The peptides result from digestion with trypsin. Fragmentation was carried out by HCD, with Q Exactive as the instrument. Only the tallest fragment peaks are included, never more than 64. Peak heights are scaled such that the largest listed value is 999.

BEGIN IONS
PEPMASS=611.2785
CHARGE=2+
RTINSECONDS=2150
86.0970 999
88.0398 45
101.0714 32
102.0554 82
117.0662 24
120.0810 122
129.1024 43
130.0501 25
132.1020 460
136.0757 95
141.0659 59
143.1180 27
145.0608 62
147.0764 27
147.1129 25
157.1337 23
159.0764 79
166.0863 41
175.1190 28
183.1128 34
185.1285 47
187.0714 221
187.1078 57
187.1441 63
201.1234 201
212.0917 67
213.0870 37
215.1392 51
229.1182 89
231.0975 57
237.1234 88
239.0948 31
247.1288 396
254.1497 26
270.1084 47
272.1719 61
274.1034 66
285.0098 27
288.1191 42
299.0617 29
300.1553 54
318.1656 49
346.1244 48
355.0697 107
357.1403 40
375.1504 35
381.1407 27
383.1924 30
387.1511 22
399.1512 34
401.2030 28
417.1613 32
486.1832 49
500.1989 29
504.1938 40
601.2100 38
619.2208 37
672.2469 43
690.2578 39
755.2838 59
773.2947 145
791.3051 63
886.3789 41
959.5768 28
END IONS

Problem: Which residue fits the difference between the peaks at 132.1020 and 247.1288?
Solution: For a gap of 115.0268, the match is aspartate (D), with residue mass 115.0269.

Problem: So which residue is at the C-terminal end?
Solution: Leucine or isoleucine, symbol L/I.

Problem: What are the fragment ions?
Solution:
m/z 86.0970: immonium L/I
m/z 88.0398: immonium D
m/z 102.0554: immonium E
m/z 117.0662: a2
m/z 132.1020: y1
m/z 145.0608: b2
m/z 157.1337: int. IA-CO
m/z 159.0764: int. GE-CO
m/z 185.1285: int. IA
m/z 187.0714: int. GE
m/z 187.1441: int. TI-CO
m/z 213.0870: int. ET-H2O
m/z 215.1392: int. TI
m/z 229.1182: y2-H2O
m/z 231.0975: int. ET
m/z 247.1288: y2
m/z 270.1084: int. GET-H2O
m/z 274.1034: b3
m/z 288.1191: int. GET
m/z 300.1553: y3-H2O
m/z 318.1656: y3
m/z 346.1244: int. TED
m/z 357.1403: b4-H2O
m/z 375.1504: b4
m/z 401.2030: int. DATI
m/z 417.1613: int. GETE
m/z 486.1832: b5-H2O
m/z 504.1938: b5
m/z 601.2100: b6-H2O
m/z 619.2208: b6
m/z 672.2469: b7-H2O
m/z 690.2578: b7
m/z 773.2947: b8-H2O
m/z 791.3051: b8
m/z 886.3789: b9-H2O

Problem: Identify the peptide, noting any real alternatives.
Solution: SGETEDATIADI
Confidence: 0.99
Alternative assignments: none in contention

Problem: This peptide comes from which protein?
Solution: Enolase (eno, A3DBQ5, Acetivibrio thermocellus), residues 371 to 382.

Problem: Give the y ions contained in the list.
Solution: y1, y2 and y3.

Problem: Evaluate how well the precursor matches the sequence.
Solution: Error +1.3 ppm vs. calculated m/z 611.2777.

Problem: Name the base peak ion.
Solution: That's immonium L/I at m/z 86.0970, in other words the immonium ion of leucine or isoleucine.